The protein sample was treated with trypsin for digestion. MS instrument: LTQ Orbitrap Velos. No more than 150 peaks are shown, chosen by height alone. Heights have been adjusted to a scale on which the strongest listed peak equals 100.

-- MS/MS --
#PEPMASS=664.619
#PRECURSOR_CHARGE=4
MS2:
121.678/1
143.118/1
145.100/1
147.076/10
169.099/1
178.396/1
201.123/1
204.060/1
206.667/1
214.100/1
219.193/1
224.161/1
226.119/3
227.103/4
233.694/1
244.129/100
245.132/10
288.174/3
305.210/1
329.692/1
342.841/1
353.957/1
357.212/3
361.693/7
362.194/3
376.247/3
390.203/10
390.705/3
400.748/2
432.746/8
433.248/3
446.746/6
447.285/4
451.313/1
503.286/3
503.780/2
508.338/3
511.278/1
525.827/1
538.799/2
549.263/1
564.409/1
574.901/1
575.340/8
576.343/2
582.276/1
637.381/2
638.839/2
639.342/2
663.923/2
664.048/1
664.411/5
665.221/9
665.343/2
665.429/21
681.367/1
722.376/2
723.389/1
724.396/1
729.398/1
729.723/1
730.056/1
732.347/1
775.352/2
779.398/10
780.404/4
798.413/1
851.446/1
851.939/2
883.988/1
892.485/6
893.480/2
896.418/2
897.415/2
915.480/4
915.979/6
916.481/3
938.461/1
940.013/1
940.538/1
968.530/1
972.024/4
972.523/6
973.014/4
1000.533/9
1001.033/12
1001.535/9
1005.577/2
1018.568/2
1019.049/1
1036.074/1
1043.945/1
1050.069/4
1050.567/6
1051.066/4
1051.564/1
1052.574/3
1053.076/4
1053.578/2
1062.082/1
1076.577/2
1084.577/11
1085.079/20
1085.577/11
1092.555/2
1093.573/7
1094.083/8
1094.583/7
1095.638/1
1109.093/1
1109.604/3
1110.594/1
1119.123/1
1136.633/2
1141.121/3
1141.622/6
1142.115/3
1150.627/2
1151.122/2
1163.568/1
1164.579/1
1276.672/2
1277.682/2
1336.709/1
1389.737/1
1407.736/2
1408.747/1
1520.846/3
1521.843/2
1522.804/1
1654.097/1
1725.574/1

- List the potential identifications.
  (itraq8)-AAQM(ox)GILALM(ox)VHEQLGVSLLPQ (confident, 99%)

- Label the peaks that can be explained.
  y1	147.076
internal-SL	201.123
y2-H2O	226.119
y2-NH3	227.103
y2	244.129
y2+i	245.132
cleaved tag	305.210
y3	357.212
b1	376.247
b2	447.285
b3	575.340
b3+i	576.343
b4	722.376
b5	779.398
b5+i	780.404
b13^2	851.446
b6	892.485
b14^2	915.480
b14^2+i	915.979
b14^2+2i	916.481
b15^2	972.024
b15^2+i	972.523
b16^2	1000.533
b16^2+i	1001.033
b16^2+2i	1001.535
b7	1005.577
b17^2	1050.069
b17^2+i	1050.567
b17^2+2i	1051.066
b17^2+3i	1051.564
b18-H2O^2	1084.577
b18-NH3^2	1085.079
b18-NH3^2+i	1085.577
b18^2	1093.573
b18^2+i	1094.083
b18^2+2i	1094.583
b19-H2O^2	1141.121
b19-NH3^2	1141.622
b19-NH3^2+i	1142.115
b10	1336.709